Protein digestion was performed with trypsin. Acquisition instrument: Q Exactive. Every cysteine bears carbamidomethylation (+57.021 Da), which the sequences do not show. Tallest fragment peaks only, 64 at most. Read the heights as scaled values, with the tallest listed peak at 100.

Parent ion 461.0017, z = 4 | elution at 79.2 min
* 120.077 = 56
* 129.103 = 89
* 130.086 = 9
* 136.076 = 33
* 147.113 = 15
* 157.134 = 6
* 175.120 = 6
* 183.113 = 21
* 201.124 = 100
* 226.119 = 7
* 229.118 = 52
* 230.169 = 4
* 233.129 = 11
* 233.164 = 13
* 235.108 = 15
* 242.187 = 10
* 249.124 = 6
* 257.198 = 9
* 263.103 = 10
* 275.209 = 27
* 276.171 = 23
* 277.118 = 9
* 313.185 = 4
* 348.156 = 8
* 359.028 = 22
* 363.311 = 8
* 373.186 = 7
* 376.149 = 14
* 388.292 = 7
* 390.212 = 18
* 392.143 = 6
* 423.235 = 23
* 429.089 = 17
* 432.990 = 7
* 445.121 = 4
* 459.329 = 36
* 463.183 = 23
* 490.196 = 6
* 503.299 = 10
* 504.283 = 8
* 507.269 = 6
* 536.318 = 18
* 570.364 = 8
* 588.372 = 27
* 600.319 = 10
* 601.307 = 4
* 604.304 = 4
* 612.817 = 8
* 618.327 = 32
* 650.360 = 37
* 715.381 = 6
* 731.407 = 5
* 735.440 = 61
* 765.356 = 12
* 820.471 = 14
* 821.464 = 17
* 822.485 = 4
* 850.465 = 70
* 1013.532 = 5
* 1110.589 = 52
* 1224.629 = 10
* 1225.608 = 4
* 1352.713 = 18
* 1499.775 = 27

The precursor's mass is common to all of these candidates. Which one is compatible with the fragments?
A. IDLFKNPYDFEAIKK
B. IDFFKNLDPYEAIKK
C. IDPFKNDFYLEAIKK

Which one? A, IDLFKNPYDFEAIKK.

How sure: 99%
Identified fragments: 129.103 [y1-H2O], 130.086 [y1-NH3], 136.076 [immonium Y], 147.113 [y1], 201.124 [a2], 229.118 [b2], 230.169 [y4 2+], 235.108 [internal DF-CO], 242.187 [internal IK], 249.124 [internal FE-CO], 257.198 [y2-H2O], 263.103 [internal DF], 275.209 [y2], 276.171 [internal FK], 277.118 [internal FE], 348.156 [internal FEA], 376.149 [internal PYD], 388.292 [y3], 390.212 [internal FKN], 392.143 [internal DFE], 459.329 [y4], 463.183 [internal DFEA], 490.196 [internal NPYD], 503.299 [internal LFKN], 504.283 [internal DLFK], 507.269 [y8 2+], 570.364 [y5-H2O], 588.372 [y5], 604.304 [y10-NH3 2+], 612.817 [y10 2+], 731.407 [b6], 735.440 [y6], 850.465 [y7], 1013.532 [y8], 1110.589 [y9], 1224.629 [y10], 1352.713 [y11], 1499.775 [y12]
Probably co-isolated: VGINIFTR [z=2] - 175.120 [y1], 423.235 [y3], 536.318 [y4], 650.360 [y5], 820.471 [y7]